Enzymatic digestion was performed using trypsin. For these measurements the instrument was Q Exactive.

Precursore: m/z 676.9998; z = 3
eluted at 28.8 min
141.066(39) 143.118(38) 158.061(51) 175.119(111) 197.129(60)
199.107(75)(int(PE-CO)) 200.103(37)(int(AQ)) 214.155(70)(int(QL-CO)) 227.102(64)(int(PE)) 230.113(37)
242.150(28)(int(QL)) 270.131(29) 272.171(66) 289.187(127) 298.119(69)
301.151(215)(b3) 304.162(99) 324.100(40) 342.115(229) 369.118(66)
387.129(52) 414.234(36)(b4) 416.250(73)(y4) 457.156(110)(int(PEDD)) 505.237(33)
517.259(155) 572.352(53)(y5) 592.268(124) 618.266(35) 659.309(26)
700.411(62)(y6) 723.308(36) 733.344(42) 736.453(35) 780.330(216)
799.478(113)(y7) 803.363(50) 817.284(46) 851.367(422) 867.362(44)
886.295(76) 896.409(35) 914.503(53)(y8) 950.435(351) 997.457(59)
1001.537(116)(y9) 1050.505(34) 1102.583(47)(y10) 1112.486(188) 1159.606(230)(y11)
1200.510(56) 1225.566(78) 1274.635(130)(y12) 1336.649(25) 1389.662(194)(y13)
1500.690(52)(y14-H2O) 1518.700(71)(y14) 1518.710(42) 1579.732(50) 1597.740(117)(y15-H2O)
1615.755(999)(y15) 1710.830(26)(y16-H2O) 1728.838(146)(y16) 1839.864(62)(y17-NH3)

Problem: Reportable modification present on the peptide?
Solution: No.

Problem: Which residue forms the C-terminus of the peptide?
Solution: K (lysine).

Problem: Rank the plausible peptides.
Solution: TAQLPEDDGTSDVQRPATK
How sure: 99%

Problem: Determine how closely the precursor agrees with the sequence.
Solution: The theoretical m/z is 676.9993, which gives an error of +0.8 ppm.

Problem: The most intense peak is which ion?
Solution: The peak at m/z 1615.755 is the ion y15, which here means the last 15 residues (PEDDGTSDVQRPATK), charge 1+.